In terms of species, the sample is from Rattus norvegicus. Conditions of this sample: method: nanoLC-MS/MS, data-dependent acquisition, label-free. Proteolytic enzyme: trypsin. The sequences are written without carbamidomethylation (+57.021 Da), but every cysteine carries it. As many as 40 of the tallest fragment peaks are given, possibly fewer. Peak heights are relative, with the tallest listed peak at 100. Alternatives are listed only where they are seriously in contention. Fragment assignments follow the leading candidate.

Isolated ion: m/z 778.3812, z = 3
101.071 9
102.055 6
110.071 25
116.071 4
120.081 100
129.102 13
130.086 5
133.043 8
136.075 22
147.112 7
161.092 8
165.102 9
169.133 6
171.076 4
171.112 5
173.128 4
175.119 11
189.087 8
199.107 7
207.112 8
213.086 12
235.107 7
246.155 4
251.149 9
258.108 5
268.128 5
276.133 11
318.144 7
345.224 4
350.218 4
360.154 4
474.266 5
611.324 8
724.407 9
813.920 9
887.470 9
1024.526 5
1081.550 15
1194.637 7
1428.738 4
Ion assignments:
- immonium Q, 101.071
- immonium E, 102.055
- immonium H, 110.071
- immonium F, 120.081
- immonium Y, 136.075
- a2, 161.092
- b2-H2O, 171.076
- LG internal, 171.112
- y1, 175.119
- b2, 189.087
- PT internal, 199.107
- SF-CO internal, 207.112
- SF internal, 235.107
- y2, 246.155
- LH internal, 251.149
- QE internal, 258.108
- FQ internal, 276.133
- b3-H2O, 318.144
- y3, 345.224
- y4, 474.266
- y5, 611.324
- y6, 724.407
- y14^2+, 813.920
- y7, 887.470
- y8, 1024.526
- y9, 1081.550
- y10, 1194.637
- y12, 1428.738
Putative peptide: TSFQENPTSFLGHYLHEVAR
Reliability: confident, 99%
Lower-ranked matches: none
Modified residues: none; Monoisotopic mass: 2332.1236 Da; Share of listed intensity explained: 80%; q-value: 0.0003; Taxon: Rattus norvegicus; Specificity: one end was not made by the enzyme